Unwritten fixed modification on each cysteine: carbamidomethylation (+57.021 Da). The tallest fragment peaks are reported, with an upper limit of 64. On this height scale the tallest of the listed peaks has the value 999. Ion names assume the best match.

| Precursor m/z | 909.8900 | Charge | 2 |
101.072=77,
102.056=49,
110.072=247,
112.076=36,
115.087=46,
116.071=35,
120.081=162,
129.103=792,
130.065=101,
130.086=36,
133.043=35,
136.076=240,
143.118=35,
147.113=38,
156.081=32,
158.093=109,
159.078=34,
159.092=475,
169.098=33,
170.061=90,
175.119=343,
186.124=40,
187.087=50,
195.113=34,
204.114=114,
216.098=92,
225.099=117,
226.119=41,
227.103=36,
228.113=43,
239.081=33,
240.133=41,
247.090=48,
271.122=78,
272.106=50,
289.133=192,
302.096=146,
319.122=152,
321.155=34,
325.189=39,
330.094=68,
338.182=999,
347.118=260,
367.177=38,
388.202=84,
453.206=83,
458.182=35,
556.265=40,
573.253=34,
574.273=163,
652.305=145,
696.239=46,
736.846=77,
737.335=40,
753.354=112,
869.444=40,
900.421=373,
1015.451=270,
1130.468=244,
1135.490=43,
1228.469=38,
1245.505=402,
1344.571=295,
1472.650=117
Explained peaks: {"y1": 175.119, "y2": 338.182, "y3": 453.206, "y5": 652.305, "y6": 753.354, "y7": 900.421, "y8": 1015.451, "y9": 1130.468, "y10": 1245.505, "y11": 1344.571, "y12": 1472.650, "y12++": 736.846, "b2": 347.118, "b4": 574.273, "y1-NH3": 158.093, "y2-NH3": 321.155, "y10-NH3": 1228.469, "b3-NH3": 458.182, "b4-H2O": 556.265, "a2": 319.122, "int. CK": 289.133, "int. CKV": 388.202, "imm(Q)": 101.072, "imm(F)": 120.081, "imm(C(cam))": 133.043, "imm(Y)": 136.076, "imm(W)": 159.092}
Candidates, best first:
1. WCKVDDDFTAQDYR (confident, 99%)
Precursor mass error: -1.3 ppm
Bonds covered: 11 of 13
Protein: Cytokine receptor-like factor 3 (CRLF3, Q8IUI8)
Protein's organism: Homo sapiens
Neutral mass: 1817.765 Da
Order not shown by the fragments: W1-C2, A10-Q11

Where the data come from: The specimen is from Homo sapiens. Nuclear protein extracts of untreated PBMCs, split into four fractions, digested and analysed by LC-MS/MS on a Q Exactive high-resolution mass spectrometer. Digest: trypsin. Method used for fragmentation: HCD.